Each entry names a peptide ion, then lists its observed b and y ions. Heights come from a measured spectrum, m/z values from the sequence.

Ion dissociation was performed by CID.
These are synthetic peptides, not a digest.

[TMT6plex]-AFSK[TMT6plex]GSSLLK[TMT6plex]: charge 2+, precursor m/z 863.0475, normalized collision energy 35
(301.2073 10) <b1>
(376.2757 100) <y1>
(417.2683 1) <y6(2+)>
(448.2757 13) <b2>
(475.2972 2) <b5(2+)>
(489.3598 20) <y2>
(535.3077 5) <b3>
(562.3292 9) <b7(2+)>
(595.8973 14) <y7(2+)>
(602.4438 14) <y3>
(618.8713 25) <b8(2+)>
(639.4133 11) <y8(2+)>
(675.4133 29) <b9(2+)>
(689.4759 17) <y4>
(712.9475 42) <y9(2+)>
(776.5079 15) <y5>
(833.5294 53) <y6>
(892.5657 27) <b4>
(949.5871 9) <b5>
(1036.6191 12) <b6>
(1123.6511 9) <b7>
(1190.7872 13) <y7>
(1236.7352 36) <b8>
(1277.8193 20) <y8>
(1349.8193 42) <b9>
(1424.8877 19) <y9>

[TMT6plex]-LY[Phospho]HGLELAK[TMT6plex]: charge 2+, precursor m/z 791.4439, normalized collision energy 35
(343.2543 35) <b1>
(345.2234 6) <y4(2+)>
(376.2757 86) <y1>
(430.2762 1) <y6(2+)>
(447.3128 53) <y2>
(498.8056 2) <y7(2+)>
(511.7491 2) <b6(2+)>
(560.3969 100) <y3>
(568.2911 5) <b7(2+)>
(586.2839 43) <b2>
(603.8097 8) <b8(2+)>
(620.3204 13) <y8(2+)>
(689.4395 61) <y4>
(723.3428 52) <b3>
(780.3643 19) <b4>
(802.5236 20) <y5>
(859.5450 86) <y6>
(893.4484 42) <b5>
(996.6039 53) <y7>
(1022.4910 92) <b6>
(1135.5751 59) <b7>
(1206.6122 67) <b8>
(1239.6337 25) <y8>

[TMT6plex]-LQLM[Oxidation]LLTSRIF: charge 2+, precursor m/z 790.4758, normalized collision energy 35
(279.1703 2) <y2>
(343.2543 30) <b1>
(435.2714 6) <y3>
(471.3128 26) <b2>
(522.3035 11) <y4>
(555.3230 2) <y9(2+)>
(584.3969 24) <b3>
(619.3523 100) <y10(2+)>
(623.3511 19) <y5>
(651.3943 63) <b9(2+)>
(707.9363 82) <b10(2+)>
(731.4323 15) <b4>
(736.4352 33) <y6>
(844.5164 15) <b5>
(849.5193 16) <y7>
(957.6005 23) <b6>
(996.5547 11) <y8>
(1058.6481 11) <b7>
(1109.6387 13) <y9>
(1145.6802 2) <b8>
(1237.6973 31) <y10>

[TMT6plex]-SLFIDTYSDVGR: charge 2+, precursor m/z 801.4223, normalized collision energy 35
(232.1404 1) <y2>
(317.2022 18) <b1>
(331.2088 98) <y3>
(430.2863 29) <b2>
(446.2358 4) <y4>
(456.7065 55) <y8(2+)>
(533.2678 5) <y5>
(577.3547 51) <b3>
(586.7828 1) <y10(2+)>
(690.4388 34) <b4>
(797.3788 2) <y7>
(805.4657 95) <b5>
(906.5134 14) <b6>
(912.4058 28) <y8>
(1025.4899 28) <y9>
(1069.5768 9) <b7>
(1156.6088 7) <b8>
(1172.5582 82) <y10>
(1271.6357 100) <b9>
(1285.6423 18) <y11>
(1370.7041 6) <b10>
(1427.7256 27) <b11>

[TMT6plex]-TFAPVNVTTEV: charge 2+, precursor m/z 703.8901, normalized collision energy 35
(348.1765 15) <y3>
(449.2242 38) <y4>
(478.2863 8) <b2>
(548.2926 8) <y5>
(549.3234 69) <b3>
(646.3762 15) <b4>
(662.3356 15) <y6>
(745.4446 23) <b5>
(858.4567 46) <y8>
(859.4875 38) <b6>
(929.4938 8) <y9>
(958.5559 100) <b7>
(1059.6036 38) <b8>
(1160.6512 31) <b9>

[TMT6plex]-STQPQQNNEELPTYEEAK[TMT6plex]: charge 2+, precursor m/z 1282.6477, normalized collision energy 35
(376.2757 5) <y1>
(418.2499 4) <b2>
(447.3128 6) <y2>
(546.3085 28) <b3>
(576.3555 8) <y3>
(643.3613 2) <b4>
(705.3980 10) <y4>
(771.4199 5) <b5>
(868.4614 7) <y5>
(899.4784 7) <b6>
(969.5090 5) <y6>
(1009.9971 4) <y15(2+)>
(1013.5214 12) <b7>
(1066.5618 100) <y7>
(1127.5642 10) <b8>
(1179.6459 22) <y8>
(1256.6068 14) <b9>
(1308.6885 9) <y9>
(1385.6494 30) <b10>
(1437.7311 8) <y10>
(1498.7335 57) <b11>
(1551.7739 11) <y11>
(1665.8169 9) <y12>
(1696.8340 4) <b13>
(1793.8755 7) <y13>
(1859.8973 3) <b14>
(1921.9341 1) <y14>
(1988.9399 3) <b15>

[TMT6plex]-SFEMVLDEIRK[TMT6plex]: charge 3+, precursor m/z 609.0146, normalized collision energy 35
(188.6415 1) <y1(2+)>
(266.6920 2) <y2(2+)>
(317.2022 4) <b1>
(323.2341 74) <y3(2+)>
(376.2757 23) <y1>
(387.7554 100) <y4(2+)>
(445.2689 4) <y5(2+)>
(464.2707 3) <b2>
(501.8109 3) <y6(2+)>
(532.3768 2) <y2>
(551.3451 5) <y7(2+)>
(593.3132 19) <b3>
(616.8654 18) <y8(2+)>
(645.4609 1) <y3>
(681.3867 6) <y9(2+)>
(724.3537 24) <b4>
(725.3841 12) <b10(2+)>
(754.9208 18) <y10(2+)>
(774.5035 2) <y4>
(823.4221 21) <b5>
(889.5305 2) <y5>
(936.5062 8) <b6>
(1002.6145 2) <y6>
(1051.5332 42) <b7>
(1180.5757 17) <b8>

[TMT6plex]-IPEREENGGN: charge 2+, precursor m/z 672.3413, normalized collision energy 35
(247.1037 3) <y3>
(343.2543 61) <b1>
(361.1466 1) <y4>
(388.1701 3) <y7(2+)>
(427.7503 9) <b5(2+)>
(440.3070 1) <b2>
(452.6914 3) <y8(2+)>
(492.2716 32) <b6(2+)>
(501.2178 8) <y9(2+)>
(549.2931 21) <b7(2+)>
(569.3496 21) <b3>
(577.8038 17) <b8(2+)>
(606.3145 61) <b9(2+)>
(619.2318 17) <y6>
(725.4507 3) <b4>
(775.3329 10) <y7>
(854.4933 5) <b5>
(904.3755 3) <y8>
(983.5359 8) <b6>
(1001.4283 100) <y9>
(1097.5789 4) <b7>
(1154.6003 1) <b8>

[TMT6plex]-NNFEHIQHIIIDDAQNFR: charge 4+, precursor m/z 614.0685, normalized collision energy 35
(282.6481 1) <y4(2+)>
(318.1666 1) <y5(2+)>
(322.1874 4) <y2>
(344.2131 4) <b1>
(375.6801 1) <y6(2+)>
(417.2140 12) <b8(3+)>
(433.1936 2) <y7(2+)>
(436.2303 24) <y3>
(454.9087 59) <b9(3+)>
(458.2561 4) <b2>
(489.7356 11) <y8(2+)>
(490.5880 7) <y12(3+)>
(492.7587 98) <b6(2+)>
(528.2827 2) <y13(3+)>
(530.2981 27) <b11(3+)>
(546.2776 11) <y9(2+)>
(556.7880 21) <b7(2+)>
(564.2889 27) <y4>
(568.6404 40) <b12(3+)>
(573.9691 5) <y14(3+)>
(602.8196 9) <y10(2+)>
(605.3245 11) <b3>
(606.9827 16) <b13(3+)>
(625.3174 100) <b8(2+)>
(630.6617 14) <b14(3+)>
(635.3260 14) <y5>
(673.3480 15) <b15(3+)>
(681.8594 98) <b9(2+)>
(711.3622 7) <b16(3+)>
(734.3671 7) <b4>
(735.3784 3) <y12(2+)>
(738.4015 80) <b10(2+)>
(750.3529 22) <y6>
(760.3851 5) <b17(3+)>
(791.9205 3) <y13(2+)>
(794.9435 12) <b11(2+)>
(852.4570 9) <b12(2+)>
(860.4499 5) <y14(2+)>
(865.3799 43) <y7>
(871.4260 3) <b5>
(909.9705 10) <b13(2+)>
(945.4890 6) <b14(2+)>
(978.4639 35) <y8>
(984.5101 3) <b6>
(1091.5480 8) <y9>
(1112.5686 3) <b7>